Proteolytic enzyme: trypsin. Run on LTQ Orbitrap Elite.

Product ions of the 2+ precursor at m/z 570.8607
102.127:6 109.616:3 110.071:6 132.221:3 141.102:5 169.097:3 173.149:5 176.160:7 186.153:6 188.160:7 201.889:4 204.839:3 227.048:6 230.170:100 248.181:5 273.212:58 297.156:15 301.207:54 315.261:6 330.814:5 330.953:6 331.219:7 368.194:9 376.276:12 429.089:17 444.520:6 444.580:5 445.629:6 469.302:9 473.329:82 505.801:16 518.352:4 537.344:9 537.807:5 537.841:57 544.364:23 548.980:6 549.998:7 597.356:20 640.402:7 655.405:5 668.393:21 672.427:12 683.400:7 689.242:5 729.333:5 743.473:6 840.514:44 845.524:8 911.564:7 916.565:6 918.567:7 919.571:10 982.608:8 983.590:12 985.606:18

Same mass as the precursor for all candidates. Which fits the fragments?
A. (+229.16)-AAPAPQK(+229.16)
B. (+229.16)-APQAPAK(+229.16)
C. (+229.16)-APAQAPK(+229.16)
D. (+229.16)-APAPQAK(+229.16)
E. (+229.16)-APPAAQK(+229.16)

C - (+229.16)-APAQAPK(+229.16). Matches (b and y ions) = 5 for A, 6 for B, 9 for C, 6 for D and 4 for E.

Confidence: almost certain, 99%
Peaks accounted for: internal-PA-CO (141.102); internal-PA (169.097); whole tag (230.170); a1 (273.212); internal-PAQ (297.156); b1 (301.207); internal-PAQA (368.194); y1 (376.276); b3 (469.302); y2 (473.329); y3 (544.364); b4 (597.356); a5 (640.402); b5 (668.393); y4 (672.427); y6 (840.514)